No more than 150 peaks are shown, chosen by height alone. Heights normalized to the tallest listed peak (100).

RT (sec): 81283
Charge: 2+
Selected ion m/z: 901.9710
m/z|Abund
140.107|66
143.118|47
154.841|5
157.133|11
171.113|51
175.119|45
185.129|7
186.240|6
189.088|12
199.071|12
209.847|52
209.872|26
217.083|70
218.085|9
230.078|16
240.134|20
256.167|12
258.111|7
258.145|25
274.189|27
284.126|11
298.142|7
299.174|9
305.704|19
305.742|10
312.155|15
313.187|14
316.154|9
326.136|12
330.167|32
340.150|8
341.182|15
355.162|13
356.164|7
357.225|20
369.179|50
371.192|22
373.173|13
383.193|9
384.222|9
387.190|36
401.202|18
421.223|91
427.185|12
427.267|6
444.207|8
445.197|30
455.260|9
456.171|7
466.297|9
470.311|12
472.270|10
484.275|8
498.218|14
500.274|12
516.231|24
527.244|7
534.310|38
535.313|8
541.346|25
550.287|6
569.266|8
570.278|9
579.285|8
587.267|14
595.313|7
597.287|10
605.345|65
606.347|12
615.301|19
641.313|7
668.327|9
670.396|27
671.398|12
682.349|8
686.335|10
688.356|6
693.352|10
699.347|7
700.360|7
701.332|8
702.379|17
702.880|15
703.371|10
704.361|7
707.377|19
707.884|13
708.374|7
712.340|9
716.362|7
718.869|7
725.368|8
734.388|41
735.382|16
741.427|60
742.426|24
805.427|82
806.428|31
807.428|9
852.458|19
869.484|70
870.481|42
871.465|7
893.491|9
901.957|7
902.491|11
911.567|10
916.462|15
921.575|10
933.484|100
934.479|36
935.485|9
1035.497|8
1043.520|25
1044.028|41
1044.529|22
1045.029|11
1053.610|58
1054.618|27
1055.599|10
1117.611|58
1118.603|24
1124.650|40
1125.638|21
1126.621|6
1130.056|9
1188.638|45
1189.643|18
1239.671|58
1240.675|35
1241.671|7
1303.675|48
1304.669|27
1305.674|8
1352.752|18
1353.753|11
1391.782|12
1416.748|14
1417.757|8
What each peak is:
| m/z | ion |
|---|---|
| 175.119 | y1 |
| 274.189 | y2 |
| 421.223 | y3 |
| 534.310 | y4 |
| 605.345 | y5 |
| 734.388 | y6 |
| 805.427 | y7 |
| 933.484 | y8 |
| 1117.611 | y9 |
| 1188.638 | y10 |
| 1303.675 | y11 |
| 1416.748 | y12 |
| 171.113 | b2 |
| 258.145 | b3 |
| 387.190 | b4 |
| 500.274 | b5 |
| 615.301 | b6 |
| 686.335 | b7 |
| 357.225 | y3-CH4SO |
| 470.311 | y4-CH4SO |
| 541.346 | y5-CH4SO |
| 741.427 | y7-CH4SO |
| 869.484 | y8-CH4SO |
| 916.462 | y8-NH3 |
| 1053.610 | y9-CH4SO |
| 1124.650 | y10-CH4SO |
| 1239.671 | y11-CH4SO |
| 1352.752 | y12-CH4SO |
| 700.360 | y12-NH3^2 |
| 240.134 | b3-H2O |
| 369.179 | b4-H2O |
| 597.287 | b6-H2O |
| 668.327 | b7-H2O |
| 852.458 | b8-H2O |
| 143.118 | a2 |
| 157.133 | int(AI-CO) |
| 185.129 | int(AI) |
| 189.088 | int(SE-CO) |
| 199.071 | int(SE-H2O) |
| 217.083 | int(SE) |
| 256.167 | int(AK[+56.0262]) |
| 298.142 | int(VSE-H2O) |
| 312.155 | int(SEL-H2O) |
| 313.187 | int(K[+56.0262]Q) |
| 316.154 | int(VSE) |
| 330.167 | int(SEL) |
| 371.192 | int(DAK[+56.0262]) |
| 445.197 | int(SELD) |
| 455.260 | int(AK[+56.0262]QA) |
| 484.275 | int(LDAK[+56.0262]) |
| 218.085 | int(SE) M+1 |
| 535.313 | y4 M+1 |
| 606.347 | y5 M+1 |
| 742.426 | y7-CH4SO M+1 |
| 806.428 | y7 M+1 |
| 807.428 | y7 M+2 |
| 870.481 | y8-CH4SO M+1 |
| 934.479 | y8 M+1 |
| 935.485 | y8 M+2 |
| 1054.618 | y9-CH4SO M+1 |
| 1189.643 | y10 M+1 |
| 1240.675 | y11-CH4SO M+1 |
| 1241.671 | y11-CH4SO M+2 |
| 1304.669 | y11 M+1 |
| 1305.674 | y11 M+2 |
| 1353.753 | y12-CH4SO M+1 |
| 1417.757 | y12 M+1 |
Putative peptide: AVSELDAK[+56.0262]QAEAIM[+15.9949]VR, 0.90
Elemental formula: C76H131N21O27S
Precursor error: +1.7 ppm
Backbone bonds with an ion: 14 of 15
Source protein: Tyrosine 3-monooxygenase (TH, P07101)
Position in protein: 17-32
Measured neutral mass: 1801.927 Da
Stretches of unproven order: A1-V2

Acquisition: Biological source: Homo sapiens. Experimental condition: extract: histone enrichment, propionylation and phenyl isocyanate derivatisation. Proteins were proteolysed with trypsin. Data acquired on Q Exactive HF.